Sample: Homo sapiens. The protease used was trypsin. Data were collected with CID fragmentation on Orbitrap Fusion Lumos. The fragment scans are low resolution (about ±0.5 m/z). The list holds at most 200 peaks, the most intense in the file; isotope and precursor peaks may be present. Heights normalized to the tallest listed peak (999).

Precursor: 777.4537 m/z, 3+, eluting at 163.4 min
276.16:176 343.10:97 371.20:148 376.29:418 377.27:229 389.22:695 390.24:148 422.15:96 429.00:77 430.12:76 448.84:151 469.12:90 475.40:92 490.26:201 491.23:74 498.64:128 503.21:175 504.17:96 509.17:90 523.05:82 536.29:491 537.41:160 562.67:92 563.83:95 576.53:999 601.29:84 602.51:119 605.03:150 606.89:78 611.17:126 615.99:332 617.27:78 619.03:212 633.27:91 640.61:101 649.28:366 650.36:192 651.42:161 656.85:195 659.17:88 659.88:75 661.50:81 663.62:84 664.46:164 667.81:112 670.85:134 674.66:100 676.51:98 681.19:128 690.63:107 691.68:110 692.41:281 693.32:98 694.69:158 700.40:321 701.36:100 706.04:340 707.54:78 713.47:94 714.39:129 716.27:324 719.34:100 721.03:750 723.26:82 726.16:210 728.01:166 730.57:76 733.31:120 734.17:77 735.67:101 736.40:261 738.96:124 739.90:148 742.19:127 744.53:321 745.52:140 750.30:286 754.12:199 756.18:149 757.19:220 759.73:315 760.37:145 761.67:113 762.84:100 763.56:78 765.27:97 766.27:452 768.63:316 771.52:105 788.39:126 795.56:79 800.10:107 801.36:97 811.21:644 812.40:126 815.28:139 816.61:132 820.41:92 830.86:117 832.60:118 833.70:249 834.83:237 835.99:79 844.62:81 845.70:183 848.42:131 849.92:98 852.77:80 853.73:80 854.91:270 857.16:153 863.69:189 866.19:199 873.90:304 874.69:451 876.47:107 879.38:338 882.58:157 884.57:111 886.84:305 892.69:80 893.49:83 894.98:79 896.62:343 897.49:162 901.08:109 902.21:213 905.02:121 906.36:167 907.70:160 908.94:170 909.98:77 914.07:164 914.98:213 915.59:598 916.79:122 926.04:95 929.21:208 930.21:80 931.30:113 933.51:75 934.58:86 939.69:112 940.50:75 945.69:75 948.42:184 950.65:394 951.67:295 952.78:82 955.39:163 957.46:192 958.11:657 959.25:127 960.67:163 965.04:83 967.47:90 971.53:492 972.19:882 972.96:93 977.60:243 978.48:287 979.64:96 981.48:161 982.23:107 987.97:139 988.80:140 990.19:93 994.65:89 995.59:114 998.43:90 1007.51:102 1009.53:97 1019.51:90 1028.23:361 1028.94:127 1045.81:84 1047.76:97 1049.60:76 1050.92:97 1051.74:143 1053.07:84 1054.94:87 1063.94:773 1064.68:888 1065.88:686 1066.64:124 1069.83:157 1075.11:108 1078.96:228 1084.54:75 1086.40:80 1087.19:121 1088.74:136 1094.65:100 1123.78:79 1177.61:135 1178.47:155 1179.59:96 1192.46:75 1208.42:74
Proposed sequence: [TMT6plex]-FLPLPVVQLLDRC[Trioxidation]GLLTR, strong
Modified residues: a TMT 6/10/11-plex tag on the N-terminus and trioxidation on C13; Molecular formula: C103[13C]4H181N26[15N]O28S; Calculated monoisotopic mass: 2329.3395 Da; Precursor mass error: -0.1 ppm; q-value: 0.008; Measured neutral mass: 2329.339 Da; Order not shown by the fragments: F1-L2, P3-L4, P5-V6, D11-R12, G14-L15, T17-R18
Fragment annotation: 276.16 y2 +TR, 389.22 y3 +L, 981.48 y8, 1094.65 y9 +L, 490.26 b2 +[TMT6plex]-FL, 700.40 b4 +PL, 896.62 b6 +PV, 995.59 b7 +V, 1123.78 b8 +Q, 619.03 b9 2+ +L, 811.21 b12 2+ +LDR, 886.84 b13 2+ +C[Trioxidation], 971.53 b15 2+ +GL, 1028.23 b16 2+ +L, 977.60 y17 2+ or b7-H2O, 390.24 y3 isotope, 701.36 b4 isotope, 897.49 b6 isotope